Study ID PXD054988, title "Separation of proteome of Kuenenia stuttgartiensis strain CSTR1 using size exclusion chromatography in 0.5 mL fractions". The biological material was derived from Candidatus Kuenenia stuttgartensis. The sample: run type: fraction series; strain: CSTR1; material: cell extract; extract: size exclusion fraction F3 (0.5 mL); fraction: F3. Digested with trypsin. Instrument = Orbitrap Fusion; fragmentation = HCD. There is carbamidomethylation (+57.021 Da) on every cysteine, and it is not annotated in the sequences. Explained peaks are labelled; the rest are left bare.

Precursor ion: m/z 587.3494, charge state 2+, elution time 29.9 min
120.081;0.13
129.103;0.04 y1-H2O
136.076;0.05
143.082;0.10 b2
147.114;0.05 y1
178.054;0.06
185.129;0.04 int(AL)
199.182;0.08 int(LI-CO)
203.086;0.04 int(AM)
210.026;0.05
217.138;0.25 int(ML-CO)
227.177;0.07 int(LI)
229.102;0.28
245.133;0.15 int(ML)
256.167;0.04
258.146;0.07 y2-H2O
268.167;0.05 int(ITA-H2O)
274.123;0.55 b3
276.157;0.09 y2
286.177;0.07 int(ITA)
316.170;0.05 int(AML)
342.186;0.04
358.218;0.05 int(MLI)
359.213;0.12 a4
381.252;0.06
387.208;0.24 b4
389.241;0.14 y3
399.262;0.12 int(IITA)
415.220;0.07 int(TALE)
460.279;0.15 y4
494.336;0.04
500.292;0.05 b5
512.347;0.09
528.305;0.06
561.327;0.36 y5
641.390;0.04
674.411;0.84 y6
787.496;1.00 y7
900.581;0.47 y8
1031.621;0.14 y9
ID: AAMLIITALEK
Match confidence: 99%
Chemical formula: C53H96N12O15S
Calculated mass: 1172.6839 Da
Matched intensity: 86%
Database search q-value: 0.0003
Protein: Isocitrate dehydrogenase [NADP] (icdA, Q1Q2X7)
Species: Kuenenia stuttgartiensis
Observed mass: 1172.684 Da
Order taken from the database: none